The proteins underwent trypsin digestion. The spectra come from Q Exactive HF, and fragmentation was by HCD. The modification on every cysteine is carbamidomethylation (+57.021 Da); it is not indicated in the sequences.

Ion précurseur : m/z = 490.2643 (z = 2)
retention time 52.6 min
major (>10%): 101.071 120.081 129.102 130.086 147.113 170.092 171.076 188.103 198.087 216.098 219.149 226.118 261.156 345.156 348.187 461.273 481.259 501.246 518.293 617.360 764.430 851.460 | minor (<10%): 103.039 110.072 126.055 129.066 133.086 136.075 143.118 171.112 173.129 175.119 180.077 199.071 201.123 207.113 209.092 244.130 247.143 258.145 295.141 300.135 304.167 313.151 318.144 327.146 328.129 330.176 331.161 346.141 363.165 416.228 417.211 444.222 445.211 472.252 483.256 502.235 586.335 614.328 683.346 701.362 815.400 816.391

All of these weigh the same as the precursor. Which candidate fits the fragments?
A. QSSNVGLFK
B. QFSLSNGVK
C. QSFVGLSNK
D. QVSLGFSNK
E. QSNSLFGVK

Answer: C
Compare the matched b and y ions: 4 for A, 4 for B, 10 for C, 4 for D and 4 for E.

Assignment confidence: 99%
What each peak is: 101.071 is a1, 120.081 is Imm-F, 129.102 is y1-H2O, 130.086 is y1-NH3, 143.118 is GL-CO internal, 147.113 is y1, 171.112 is GL internal, 173.129 is LS-CO internal, 188.103 is a2, 198.087 is b2-H2O, 199.071 is b2-NH3, 201.123 is LS internal, 216.098 is b2, 219.149 is FV-CO internal, 244.130 is y2-NH3, 247.143 is FV internal, 258.145 is GLS internal, 261.156 is y2, 304.167 is FVG internal, 330.176 is y3-H2O, 331.161 is y3-NH3, 345.156 is b3-H2O, 346.141 is b3-NH3, 348.187 is y3, 363.165 is b3, 444.222 is b4-H2O, 445.211 is b4-NH3, 461.273 is y4, 481.259 is prec-H2O++, 501.246 is b5-H2O, 518.293 is y5, 614.328 is b6-H2O, 617.360 is y6, 701.362 is b7-H2O, 764.430 is y7, 815.400 is b8-H2O, 816.391 is b8-NH3, 851.460 is y8